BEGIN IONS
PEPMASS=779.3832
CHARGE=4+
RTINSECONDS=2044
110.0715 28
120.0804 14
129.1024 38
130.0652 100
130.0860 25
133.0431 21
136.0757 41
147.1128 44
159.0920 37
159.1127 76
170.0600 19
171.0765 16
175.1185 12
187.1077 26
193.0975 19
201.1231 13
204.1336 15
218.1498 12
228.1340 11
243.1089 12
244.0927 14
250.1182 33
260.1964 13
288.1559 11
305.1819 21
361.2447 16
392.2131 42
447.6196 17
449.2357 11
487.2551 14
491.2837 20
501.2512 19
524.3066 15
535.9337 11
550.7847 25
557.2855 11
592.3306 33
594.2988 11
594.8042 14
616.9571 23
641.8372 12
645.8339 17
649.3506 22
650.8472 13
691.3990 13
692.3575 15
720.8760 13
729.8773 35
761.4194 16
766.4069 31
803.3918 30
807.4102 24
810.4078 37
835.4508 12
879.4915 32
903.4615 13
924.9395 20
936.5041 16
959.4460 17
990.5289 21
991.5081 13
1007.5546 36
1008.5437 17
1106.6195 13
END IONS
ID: RPTVESHH(cam)VSITGM(ox)QDC(cam)VQLNQYTLK, moderate, 65%; RPTVESH(cam)HVSITGM(ox)QDC(cam)VQLNQYTLK, very low, 5%
The site of the modification is ambiguous.
Neutral mass: 3113.504 Da
Peak assignments for the leading candidate: y(1) 147.1128, y(2) 260.1964, y(3) 361.2447, y(4) 524.3066, y(6) 766.4069, y(7) 879.4915, y(8) 1007.5546, y(9) 1106.6195, b(7) 807.4102, b(8)++ 501.2512, b(9)++ 550.7847, b(10)++ 594.2988, b(11)++ 650.8472, b(13)++ 729.8773, b(14)++ 803.3918, b(14)+++ 535.9337, b(16)++ 924.9395, b(16)+++ 616.9571, y(1)-H2O 129.1024, y(1)-NH3 130.0860, y(8)-NH3 990.5289, b(11)-H2O++ 641.8372, b(12)-H2O++ 692.3575, b(13)-H2O++ 720.8760, imm H 110.0715, imm C(cam) 133.0431, imm Y 136.0757, b(10)++ M+1 594.8042

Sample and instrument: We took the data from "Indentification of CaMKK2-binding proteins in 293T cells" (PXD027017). Species sampled: Homo sapiens. The sample: strain: HEK293T; material: cells; genotype: overexpression of Flag-CaMKK2; treatment: pull-down with bait Flag-CaMKK2; extract: anti-Flag immunoprecipitate. Peptides were produced with trypsin as the protease. Instrument: Q Exactive; fragmentation: HCD.